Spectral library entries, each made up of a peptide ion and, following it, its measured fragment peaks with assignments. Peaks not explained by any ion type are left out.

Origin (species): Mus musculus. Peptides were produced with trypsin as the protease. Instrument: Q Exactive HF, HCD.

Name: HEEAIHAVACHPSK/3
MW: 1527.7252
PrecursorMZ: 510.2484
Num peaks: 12
110.072 100 imm(H)
129.102 15 y1-H2O
147.113 22 y1
234.145 13 y2
331.198 25 y3
359.167 30 b6++
394.688 18 b7++
467.194 16 b4
475.244 11 y9++
580.270 30 b5
741.370 14 y7
812.397 13 y8
Certainty: 99%

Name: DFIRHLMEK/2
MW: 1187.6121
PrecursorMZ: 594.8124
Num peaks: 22
102.055 32 imm(E)
104.053 12 imm(M)
110.072 77 imm(H)
120.081 27 imm(F)
129.102 81 y1-H2O
130.086 56 y1-NH3
147.113 100 y1
235.108 19 a2
258.145 58 y2-H2O
263.102 9 b2
276.156 30 y2
391.719 30 b6++
407.195 17 y3
457.238 13 b7++
521.760 16 b8++
532.287 13 b4
537.302 18 y8++
669.345 28 b5
782.431 24 b6
885.470 10 a7
913.472 26 b7
1042.508 22 b8
Certainty: 99%

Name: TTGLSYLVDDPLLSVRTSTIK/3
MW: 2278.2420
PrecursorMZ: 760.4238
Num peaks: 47
129.102 34 y1-H2O
130.086 54 y1-NH3
136.076 41 imm(Y)
143.118 15 GL-CO internal
147.113 54 y1
159.077 12 TG internal
171.113 16 GL internal
173.129 10 LS-CO internal
175.107 44 a2
185.093 22 b2-H2O
185.165 10 LV-CO internal
187.109 7 SV internal
197.129 8 TI-H2O internal
201.123 18 LS internal
203.102 40 b2
213.160 12 LV internal
215.103 7 VD internal
215.140 7 TI internal
223.108 15 SY-CO internal
242.113 65 b3-H2O
249.159 9 YL-CO internal
251.103 31 SY internal
258.146 16 GLS internal
260.123 37 b3
260.198 15 y2
277.154 19 YL internal
328.189 7 LVD internal
345.214 28 a4
364.186 28 LSY internal
373.208 12 b4
442.229 7 b5-H2O
443.214 9 LVDD internal
605.297 7 b6-H2O
607.876 100 y11++
665.391 37 y12++
705.430 9 y6
722.902 40 y13++
772.438 75 y14++
828.979 70 y15++
891.524 31 y8
910.512 39 y16++
932.475 22 b9-H2O
954.027 64 y17++
1004.605 16 y9
1039.088 27 y19++
1214.751 58 y11
1444.798 21 y13
Certainty: 99%

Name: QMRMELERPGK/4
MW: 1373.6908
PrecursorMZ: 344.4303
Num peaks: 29
101.072 10 a1
102.055 34 imm(E)
104.053 27 imm(M)
112.087 18 imm(R-NH3)
129.102 64 y1-H2O
130.086 41 y1-NH3
147.113 51 y1
186.124 6 y2-H2O
200.094 8 b3-NH3++
204.135 16 y2
243.079 12 b2-NH3
284.663 8 y5-H2O++
293.669 11 y5++
301.187 24 y3
329.644 7 b5-H2O++
339.927 59 parent-H2O++++
340.178 28 parent-NH3++++
350.212 25 y6++
399.181 100 b3-NH3
399.234 6 LER internal
405.728 17 y7-H2O++
410.202 30 b10+++
416.219 13 y10+++
457.289 17 y4
530.220 25 b4-NH3
568.323 14 y5-H2O
569.306 14 y5-NH3
586.327 40 y5
659.264 22 b5-NH3
Certainty: 99%

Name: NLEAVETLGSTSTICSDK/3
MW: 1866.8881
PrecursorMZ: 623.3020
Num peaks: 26
102.055 18 imm(E)
129.102 75 y1-H2O
130.086 23 y1-NH3
147.113 51 y1
200.139 100 a2
228.134 58 b2
262.140 10 y2
300.155 9 EAV internal
349.171 19 y3
357.176 28 b3
401.203 9 AVET internal
428.216 29 b4
452.180 38 y4
527.282 14 b5
565.265 19 y5
656.322 12 b6
666.315 31 y6
740.353 12 b7-NH3
753.343 51 y7
757.372 19 b7
836.377 12 y8-H2O
854.389 26 y8
941.419 17 y9
980.435 21 y10-H2O
998.438 77 y10
1111.521 9 y11
Certainty: 99%

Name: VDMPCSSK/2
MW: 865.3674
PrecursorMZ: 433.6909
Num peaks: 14
104.053 46 imm(M)
129.102 53 y1-H2O
130.087 29 y1-NH3
147.113 38 y1
187.107 39 a2
215.103 45 b2
234.145 14 y2
261.122 11 y5++
321.177 21 y3
424.187 15 y4
503.229 14 y5-H2O
521.238 100 y5
652.279 43 y6
767.304 37 y7
Certainty: 99%